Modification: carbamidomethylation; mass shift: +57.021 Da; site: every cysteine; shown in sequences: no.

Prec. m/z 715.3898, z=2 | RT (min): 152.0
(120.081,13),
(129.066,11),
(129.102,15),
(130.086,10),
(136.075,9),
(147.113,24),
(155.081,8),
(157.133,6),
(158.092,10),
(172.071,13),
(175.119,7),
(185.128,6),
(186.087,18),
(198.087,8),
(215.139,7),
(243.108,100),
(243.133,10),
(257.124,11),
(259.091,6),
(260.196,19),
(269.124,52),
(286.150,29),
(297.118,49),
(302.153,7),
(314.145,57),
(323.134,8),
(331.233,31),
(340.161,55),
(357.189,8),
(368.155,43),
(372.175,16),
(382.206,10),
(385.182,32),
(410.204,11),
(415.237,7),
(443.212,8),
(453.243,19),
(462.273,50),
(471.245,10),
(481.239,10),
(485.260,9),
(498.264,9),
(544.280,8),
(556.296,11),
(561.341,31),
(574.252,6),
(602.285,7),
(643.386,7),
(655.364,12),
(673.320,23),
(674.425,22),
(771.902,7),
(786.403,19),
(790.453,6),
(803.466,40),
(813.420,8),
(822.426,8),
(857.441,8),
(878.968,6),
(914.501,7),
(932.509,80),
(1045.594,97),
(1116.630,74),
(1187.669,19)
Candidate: AGNAALEEIVMALK
Est. probability: 99%
Modifications: none; Calculated monoisotopic mass: 1428.7647 Da; Precursor mass error: +0.3 ppm; Bond coverage: 12 of 13; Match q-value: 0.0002; Order taken from the database: A1-G2
What each peak is: y1 147.113, y2 260.196, y3 331.233, y4 462.273, y5 561.341, y6 674.425, y7 803.466, y8 932.509, y9 1045.594, y10 1116.630, y11 1187.669, b2 129.066, b3 243.108, b4 314.145, b5 385.182, b6 498.264, y1-18 129.102, y1-17 130.086, y8-18 914.501, b4-17 297.118, b5-17 368.155, b6-17 481.239, a4 286.150, a5 357.189, int AL-28 157.133, int NA-28 158.092, int GN 172.071, int AL 185.128, int NA 186.087, int LE-28 215.139, int LE 243.133, int NAA 257.124, int EE 259.091, int VMA 302.153, int LEE 372.175, int IVMA 415.237, int ALEE 443.212, int EEIV 471.245, int LEEI 485.260

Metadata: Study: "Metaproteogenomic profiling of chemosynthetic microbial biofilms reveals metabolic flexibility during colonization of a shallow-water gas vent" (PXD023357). Sample conditions: organism: microbial mat metagenome (Epsilon- and Gammaproteobacteria); material: filamentous microbial biofilm; setting: shallow-water marine gas vent, about 3 m depth; extract: total protein, Laemmli buffer and urea, in-gel trypsin digest; method: label-free nanoLC-MS/MS, C18, Q Exactive HF, data-dependent acquisition. Proteins were proteolysed with trypsin.